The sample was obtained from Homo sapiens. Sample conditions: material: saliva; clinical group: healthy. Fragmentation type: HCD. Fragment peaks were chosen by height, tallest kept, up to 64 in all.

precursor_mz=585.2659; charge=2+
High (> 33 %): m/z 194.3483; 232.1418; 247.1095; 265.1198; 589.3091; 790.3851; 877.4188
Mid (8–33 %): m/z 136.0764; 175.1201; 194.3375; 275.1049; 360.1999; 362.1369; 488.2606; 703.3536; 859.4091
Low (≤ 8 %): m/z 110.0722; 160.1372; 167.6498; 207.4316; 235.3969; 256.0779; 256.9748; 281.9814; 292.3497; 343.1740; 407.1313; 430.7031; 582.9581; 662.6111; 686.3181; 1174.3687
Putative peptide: Q[Deamidated]YSSNTQQGR
How sure: 99%
Modified residues: deamidation on Q1
Molecular formula: C46H72N16O20
Calculated monoisotopic mass: 1168.5109 Da
Intensity explained: 73%
Bonds covered: 8 of 9
Annotation: imm(Y) at 136.0764 | y1 at 175.1201 | y2 at 232.1418 | a2 at 265.1198 | b2-18 at 275.1049 | y3-17 at 343.1740 | y3 at 360.1999 | b3-18 at 362.1369 | y8-17^2+ at 430.7031 | y4 at 488.2606 | y5 at 589.3091 | y6 at 703.3536 | y7 at 790.3851 | y8-18 at 859.4091 | y8 at 877.4188